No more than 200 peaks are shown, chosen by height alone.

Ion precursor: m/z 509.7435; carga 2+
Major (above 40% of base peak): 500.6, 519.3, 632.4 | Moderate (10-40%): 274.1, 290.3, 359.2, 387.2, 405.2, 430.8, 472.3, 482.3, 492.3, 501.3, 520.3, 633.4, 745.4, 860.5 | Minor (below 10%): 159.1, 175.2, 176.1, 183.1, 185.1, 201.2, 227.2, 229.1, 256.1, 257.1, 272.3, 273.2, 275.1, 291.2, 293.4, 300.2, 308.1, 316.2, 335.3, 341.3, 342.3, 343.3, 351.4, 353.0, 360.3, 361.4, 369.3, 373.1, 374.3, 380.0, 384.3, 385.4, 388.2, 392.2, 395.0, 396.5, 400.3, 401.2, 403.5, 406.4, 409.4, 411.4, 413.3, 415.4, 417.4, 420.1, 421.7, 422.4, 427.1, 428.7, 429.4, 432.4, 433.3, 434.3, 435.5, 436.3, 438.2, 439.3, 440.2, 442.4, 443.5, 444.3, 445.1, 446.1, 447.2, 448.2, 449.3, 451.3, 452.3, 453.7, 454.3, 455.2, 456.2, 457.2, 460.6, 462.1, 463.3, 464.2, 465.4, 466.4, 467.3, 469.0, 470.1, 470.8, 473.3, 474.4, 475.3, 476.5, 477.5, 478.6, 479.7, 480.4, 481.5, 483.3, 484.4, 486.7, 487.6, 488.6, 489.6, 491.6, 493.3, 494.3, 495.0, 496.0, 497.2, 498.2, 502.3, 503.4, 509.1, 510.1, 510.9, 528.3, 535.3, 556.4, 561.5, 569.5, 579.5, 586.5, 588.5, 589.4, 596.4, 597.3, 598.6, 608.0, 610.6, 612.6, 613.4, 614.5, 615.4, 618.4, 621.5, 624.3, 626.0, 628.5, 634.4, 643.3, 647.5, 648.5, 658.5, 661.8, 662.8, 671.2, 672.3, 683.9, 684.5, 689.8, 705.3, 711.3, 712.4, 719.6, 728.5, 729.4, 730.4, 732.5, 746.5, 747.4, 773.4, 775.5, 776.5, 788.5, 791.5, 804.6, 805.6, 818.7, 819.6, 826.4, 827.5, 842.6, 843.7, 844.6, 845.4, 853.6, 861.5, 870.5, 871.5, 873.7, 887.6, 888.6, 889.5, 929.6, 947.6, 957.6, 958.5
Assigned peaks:
y1 175.2
y2 290.3
y3 405.2
y4 519.3
y5 632.4
y6 745.4
y7 860.5
y7^2 430.8
y8^2 474.4
b3 274.1
b4 387.2
b7 729.4
b8 844.6
y8-H2O^2 465.4
b3-H2O 256.1
b4-H2O 369.3
b5-H2O 482.3
a4 359.2
a5 472.3
precursor-H2O^2 500.6
y3 M+1 406.4
y4 M+1 520.3
y5 M+1 633.4
b7 M+1 730.4
y6 M+1 746.5
b8 M+1 845.4
y7 M+1 861.5
Possible peptides:
1. ASDLINDDR, probability 99%
Chemical formula: C40H67N13O18; Error: -0.3 ppm; Matched intensity: 71%; Bond coverage: 8 of 8; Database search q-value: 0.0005; Precursor neutral mass: 1017.472 Da; Stretches of unproven order: none

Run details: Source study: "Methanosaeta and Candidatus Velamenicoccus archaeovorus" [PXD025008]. Differential ultracentrifugation (10 000 S and 100 S), protein extraction, SDS-PAGE with 10 slices per lane, in-gel trypsin digestion, C18 ZipTip cleanup, Easy-nLC II nano-HPLC with LTQ Orbitrap Velos MS/MS. Conditions of this sample: run type: fraction series; organism: Methanosaeta and Candidatus Velamenicoccus archaeovorus (enrichment culture); material: cells; medium: methanogenic medium with limonene as carbon source; fraction: gel slice 02. The peptides come from proteins digested with trypsin. Peptides were fragmented with CID and the spectra were recorded on LTQ Orbitrap Velos. Fragment tolerance: 0.5 m/z.